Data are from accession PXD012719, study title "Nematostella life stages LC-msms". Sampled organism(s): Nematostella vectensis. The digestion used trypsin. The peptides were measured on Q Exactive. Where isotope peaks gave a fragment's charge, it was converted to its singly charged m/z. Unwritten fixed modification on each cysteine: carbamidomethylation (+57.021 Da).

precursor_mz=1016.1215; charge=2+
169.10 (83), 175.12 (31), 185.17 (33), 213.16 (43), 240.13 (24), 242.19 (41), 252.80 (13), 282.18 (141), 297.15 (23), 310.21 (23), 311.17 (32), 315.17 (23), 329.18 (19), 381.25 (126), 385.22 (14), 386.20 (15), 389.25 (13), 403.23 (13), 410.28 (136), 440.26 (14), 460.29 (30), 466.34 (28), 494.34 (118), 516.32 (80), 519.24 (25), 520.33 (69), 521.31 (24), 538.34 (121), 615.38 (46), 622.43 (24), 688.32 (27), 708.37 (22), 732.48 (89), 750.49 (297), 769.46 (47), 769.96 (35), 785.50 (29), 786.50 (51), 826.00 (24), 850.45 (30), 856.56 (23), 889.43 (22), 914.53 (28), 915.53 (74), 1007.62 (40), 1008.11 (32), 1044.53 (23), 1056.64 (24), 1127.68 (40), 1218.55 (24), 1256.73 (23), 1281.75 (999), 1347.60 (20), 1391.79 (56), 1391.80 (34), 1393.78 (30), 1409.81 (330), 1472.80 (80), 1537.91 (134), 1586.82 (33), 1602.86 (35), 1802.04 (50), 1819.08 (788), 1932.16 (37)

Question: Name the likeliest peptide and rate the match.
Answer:
1. VLPALKQPQAEAVLLALTR | firm

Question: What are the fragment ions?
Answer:
169.10	internal PA
175.12	y1
185.17	a2
213.16	b2
242.19	internal LK
282.18	internal LPA
297.15	internal PQA
310.21	b3
381.25	b4
389.25	y3
410.28	internal PALK
460.29	y4
466.34	a5
494.34	b5
538.34	internal PALKQ
622.43	b6
732.48	b7-18
750.49	b7
769.46	y14^2
826.00	y15^2
856.56	y8
1056.64	y10
1281.75	y12
1391.80	y13-18
1409.81	y13
1537.91	y14
1802.04	y17-17
1819.08	y17
1932.16	y18

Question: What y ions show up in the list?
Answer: y1, y3, y4, y8, y10, y12, y13, y14, y15, y17 and y18.

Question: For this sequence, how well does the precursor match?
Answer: The m/z calculates to 1016.1199, so the error is +1.6 ppm.